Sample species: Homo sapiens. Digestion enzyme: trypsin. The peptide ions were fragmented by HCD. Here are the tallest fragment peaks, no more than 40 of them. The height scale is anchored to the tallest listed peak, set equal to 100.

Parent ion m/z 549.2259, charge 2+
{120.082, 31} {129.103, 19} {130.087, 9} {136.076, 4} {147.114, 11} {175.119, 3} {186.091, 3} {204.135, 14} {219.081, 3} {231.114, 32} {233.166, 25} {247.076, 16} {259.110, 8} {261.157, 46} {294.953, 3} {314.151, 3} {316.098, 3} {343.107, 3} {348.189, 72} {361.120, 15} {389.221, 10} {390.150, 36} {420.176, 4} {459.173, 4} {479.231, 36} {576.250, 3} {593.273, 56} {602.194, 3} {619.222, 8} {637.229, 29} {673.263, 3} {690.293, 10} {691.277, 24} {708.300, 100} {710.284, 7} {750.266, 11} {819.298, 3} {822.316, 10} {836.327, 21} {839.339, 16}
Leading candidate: [-17.0265]-QFMDNMSGGK
P(correct): 0.99
Other contenders: nothing close
Theoretical neutral mass: 1096.4318 Da
Mass error: +5.0 ppm
Bond coverage: 8 of 9
Organism: Homo sapiens
Stretches of unproven order: Q1-F2
Matched peaks: 147.114: y1 | 204.135: y2 | 261.157: y3 | 348.189: y4 | 479.231: y5 | 593.273: y6 | 708.300: y7 | 839.339: y8 | 420.176: y8²⁺ | 259.110: b2 | 390.150: b3 | 619.222: b5 | 750.266: b6 | 129.103: y1-H2O | 130.087: y1-NH3 | 576.250: y6-NH3 | 690.293: y7-H2O | 691.277: y7-NH3 | 822.316: y8-NH3 | 602.194: b5-NH3 | 231.114: a2 | 219.081: int(MS) | 247.076: int(MD) | 361.120: int(MDN) | 120.082: immonium F